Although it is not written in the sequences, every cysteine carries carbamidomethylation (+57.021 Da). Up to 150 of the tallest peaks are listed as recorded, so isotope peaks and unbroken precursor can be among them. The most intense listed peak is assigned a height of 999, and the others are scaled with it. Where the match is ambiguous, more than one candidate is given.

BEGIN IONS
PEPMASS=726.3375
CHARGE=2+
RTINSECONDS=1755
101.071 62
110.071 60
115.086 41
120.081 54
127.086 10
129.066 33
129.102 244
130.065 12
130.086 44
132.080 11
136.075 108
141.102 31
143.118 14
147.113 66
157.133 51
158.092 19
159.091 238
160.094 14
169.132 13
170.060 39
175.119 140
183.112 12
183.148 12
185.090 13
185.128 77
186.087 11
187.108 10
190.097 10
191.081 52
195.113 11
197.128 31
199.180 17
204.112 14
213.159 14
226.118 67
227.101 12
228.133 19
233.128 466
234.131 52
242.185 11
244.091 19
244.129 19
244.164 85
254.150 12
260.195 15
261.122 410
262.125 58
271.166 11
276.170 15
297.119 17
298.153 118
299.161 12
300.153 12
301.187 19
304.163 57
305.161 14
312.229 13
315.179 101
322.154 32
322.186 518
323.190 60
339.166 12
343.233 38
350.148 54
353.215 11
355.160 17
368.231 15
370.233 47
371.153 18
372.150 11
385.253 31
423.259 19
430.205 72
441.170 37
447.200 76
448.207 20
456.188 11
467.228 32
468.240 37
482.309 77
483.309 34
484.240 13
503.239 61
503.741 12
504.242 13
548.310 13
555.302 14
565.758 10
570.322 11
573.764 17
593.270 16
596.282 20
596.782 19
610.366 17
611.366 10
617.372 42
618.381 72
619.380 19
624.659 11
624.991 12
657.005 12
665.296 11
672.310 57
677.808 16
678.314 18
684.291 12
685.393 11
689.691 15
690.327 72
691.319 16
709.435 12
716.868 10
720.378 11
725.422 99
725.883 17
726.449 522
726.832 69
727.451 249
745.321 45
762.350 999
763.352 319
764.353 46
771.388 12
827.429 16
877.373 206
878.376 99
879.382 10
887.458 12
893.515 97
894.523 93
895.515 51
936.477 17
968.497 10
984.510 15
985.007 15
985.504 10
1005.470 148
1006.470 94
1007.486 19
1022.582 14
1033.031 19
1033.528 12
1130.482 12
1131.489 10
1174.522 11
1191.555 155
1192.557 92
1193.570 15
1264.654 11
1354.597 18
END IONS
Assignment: PYWKDPNNDFR, firm
Precursor error: -1.7 ppm | Share of listed intensity explained: 58% | Cleavages seen: 8 of 10 | From protein: Thioredoxin domain-containing protein 17 (TXNDC17, Q9BRA2) | Protein's organism: Homo sapiens | Stretches of unproven order: N7-D9
Annotated peaks:
762.350 y6
322.186 y2
233.128 a2
261.122 b2
763.352 y6 isotope
159.091 W immonium
877.373 y7
1191.555 y9
1005.470 y8
175.119 y1
136.075 Y immonium
315.179 internal-WK
878.376 y7 isotope
1006.470 y8 isotope
1192.557 y9 isotope
447.200 b3
430.205 internal-WKD
690.327 b5
503.239 y8++
323.190 y2 isotope
262.125 b2 isotope
672.310 b5-H2O
350.148 internal-YW
120.081 F immonium
234.131 a2 isotope
764.353 y6 2nd isotope
745.321 y6-NH3
441.170 internal-DPNN
322.154 internal-YW-CO
448.207 b3 isotope
596.282 y9++
244.129 internal-KD
158.092 y1-NH3
596.782 y9++ isotope
678.314 y10++ isotope
1354.597 y10
593.270 internal-YWKD
677.808 y10++
1193.570 y9 2nd isotope
305.161 y2-NH3
160.094 W immonium isotope
504.242 y8++ 2nd isotope
503.741 y8++ isotope
1130.482 b9
665.296 y5
1174.522 y9-NH3
879.382 y7 2nd isotope
1131.489 b9 isotope

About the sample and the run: The sample under study is from Homo sapiens. The sample: run type: fraction series; strain: HCCLM3; material: cells; health: hepatocellular carcinoma; method: Q Exactive, data-dependent LC-MS/MS. The spectra were recorded with HCD fragmentation.